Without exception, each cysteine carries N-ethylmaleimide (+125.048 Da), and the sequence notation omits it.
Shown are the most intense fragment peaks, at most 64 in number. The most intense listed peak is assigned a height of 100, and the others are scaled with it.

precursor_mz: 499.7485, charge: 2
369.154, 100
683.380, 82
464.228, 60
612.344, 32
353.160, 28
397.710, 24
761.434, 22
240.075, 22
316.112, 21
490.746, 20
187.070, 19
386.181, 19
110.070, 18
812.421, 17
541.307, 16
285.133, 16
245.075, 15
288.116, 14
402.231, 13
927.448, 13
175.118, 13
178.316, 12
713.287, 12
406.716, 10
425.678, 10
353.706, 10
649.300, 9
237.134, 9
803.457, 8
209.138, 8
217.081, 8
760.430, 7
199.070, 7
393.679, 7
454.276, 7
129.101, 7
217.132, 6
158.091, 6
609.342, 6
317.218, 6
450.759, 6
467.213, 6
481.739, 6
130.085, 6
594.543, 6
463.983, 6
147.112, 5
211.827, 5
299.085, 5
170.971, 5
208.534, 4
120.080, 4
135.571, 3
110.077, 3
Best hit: ADEAASHGLK
Estimated confidence: 0.99
Calculated monoisotopic mass: 997.4829 Da
Precursor mass error: -0.4 ppm
Bonds covered: 8 of 9
Order taken from the database: G8-L9
Marked peaks: 110.070 [imm(H)], 129.101 [y1-H2O], 130.085 [y1-NH3], 147.112 [y1], 187.070 [b2], 217.081 [DE-CO internal], 245.075 [DE internal], 288.116 [a3], 316.112 [b3], 317.218 [y3], 397.710 [y8-H2O²⁺], 406.716 [y8²⁺], 454.276 [y4], 464.228 [y9²⁺], 490.746 [precursor-H2O²⁺], 541.307 [y5], 612.344 [y6], 683.380 [y7], 812.421 [y8], 927.448 [y9]

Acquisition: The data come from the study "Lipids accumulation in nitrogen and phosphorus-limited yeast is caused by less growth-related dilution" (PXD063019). Species in the dataset: Yarrowia lipolytica and Rhodotorula toruloides. The digesting enzyme was trypsin. Precursor fragmentation: HCD.